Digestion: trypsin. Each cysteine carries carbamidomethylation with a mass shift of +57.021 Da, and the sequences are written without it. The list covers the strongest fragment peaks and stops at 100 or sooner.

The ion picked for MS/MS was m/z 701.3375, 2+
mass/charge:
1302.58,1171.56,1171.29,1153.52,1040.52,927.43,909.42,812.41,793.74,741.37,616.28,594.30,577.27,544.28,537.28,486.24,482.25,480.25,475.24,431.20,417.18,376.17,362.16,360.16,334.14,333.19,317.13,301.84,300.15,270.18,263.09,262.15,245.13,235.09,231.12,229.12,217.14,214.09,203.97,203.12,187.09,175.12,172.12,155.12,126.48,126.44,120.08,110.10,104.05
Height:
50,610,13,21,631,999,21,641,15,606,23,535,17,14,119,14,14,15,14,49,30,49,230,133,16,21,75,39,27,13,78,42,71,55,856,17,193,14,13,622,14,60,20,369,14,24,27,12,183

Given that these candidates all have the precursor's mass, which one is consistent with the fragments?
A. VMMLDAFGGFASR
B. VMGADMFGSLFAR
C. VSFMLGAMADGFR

Option A.

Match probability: 99%
Annotated peaks: 104.05 -> immonium M | 120.08 -> immonium F | 175.12 -> y1 | 203.12 -> a2 | 217.14 -> internal ML-CO | 229.12 -> internal LD | 231.12 -> b2 | 235.09 -> internal MM-CO | 245.13 -> internal ML | 262.15 -> y2 | 263.09 -> internal MM | 300.15 -> internal LDA | 333.19 -> y3 | 360.16 -> internal MLD | 362.16 -> b3 | 376.17 -> internal MML | 431.20 -> internal MLDA | 475.24 -> b4 | 480.25 -> y4 | 537.28 -> y5 | 577.27 -> y6-NH3 | 594.30 -> y6 | 741.37 -> y7 | 812.41 -> y8 | 909.42 -> y9-H2O | 927.43 -> y9 | 1040.52 -> y10 | 1171.56 -> y11